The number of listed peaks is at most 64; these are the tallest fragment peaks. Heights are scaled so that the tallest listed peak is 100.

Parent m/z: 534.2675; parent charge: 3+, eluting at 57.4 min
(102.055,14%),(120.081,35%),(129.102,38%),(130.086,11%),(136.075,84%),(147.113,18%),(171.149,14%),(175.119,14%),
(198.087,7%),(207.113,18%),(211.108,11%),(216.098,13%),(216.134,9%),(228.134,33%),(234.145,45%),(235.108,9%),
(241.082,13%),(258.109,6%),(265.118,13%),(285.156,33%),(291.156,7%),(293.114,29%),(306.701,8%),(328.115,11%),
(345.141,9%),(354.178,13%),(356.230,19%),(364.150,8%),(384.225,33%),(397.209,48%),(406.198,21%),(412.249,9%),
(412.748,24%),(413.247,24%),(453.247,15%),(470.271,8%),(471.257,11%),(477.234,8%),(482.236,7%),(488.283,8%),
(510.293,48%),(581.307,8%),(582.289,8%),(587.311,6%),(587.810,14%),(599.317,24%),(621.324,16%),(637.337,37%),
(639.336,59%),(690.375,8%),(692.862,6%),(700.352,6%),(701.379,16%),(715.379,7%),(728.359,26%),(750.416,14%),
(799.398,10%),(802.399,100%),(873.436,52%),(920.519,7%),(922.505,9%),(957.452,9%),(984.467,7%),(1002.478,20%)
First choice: VQGVSQEAYELYSK (99%)
Modified residues: none
Formula: C71H109N17O25
Error: +1.6 ppm
Intensity explained: 74%
Bonds covered: 12 of 13
Stretches of unproven order: V1-Q2
Annotated peaks:
102.055: imm. E
129.102: y1-H2O
130.086: y1-NH3
136.075: imm. Y
147.113: y1
198.087: internal-SQ-H2O
207.113: internal-AY-CO
211.108: b2-NH3
216.098: internal-SQ
216.134: y2-H2O
228.134: b2
234.145: y2
235.108: internal-AY
258.109: internal-QE
265.118: internal-YE-CO
285.156: b3
293.114: internal-YE
345.141: internal-SQE
356.230: a4
364.150: internal-EAY
384.225: b4
397.209: y3
406.198: internal-YEL
453.247: b5-H2O
471.257: b5
477.234: internal-AYEL
510.293: y4
581.307: b6-H2O
582.289: b6-NH3
599.317: b6
621.324: y5-H2O
639.336: y5
728.359: b7
799.398: b8
802.399: y6
873.436: y7
984.467: y8-H2O
1002.478: y8

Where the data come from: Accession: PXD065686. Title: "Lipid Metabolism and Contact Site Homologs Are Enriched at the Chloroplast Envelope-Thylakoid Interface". Derived from Lathyrus oleraceus. Pea chloroplasts were lysed, and membranes were separated on discontinuous then continuous sucrose gradients. Fractions were TCA-precipitated, gel-loaded and digested in-gel with trypsin. Peptides were run by nano-LC-MS/MS on a CSH C18 column with an Orbitrap Eclipse and searched with Mascot. Experimental condition: material: chloroplast membrane fraction; extract: sucrose gradient membrane fraction, in-gel tryptic digest. Protein cleavage by trypsin. Mass spectrometer used: Orbitrap Eclipse.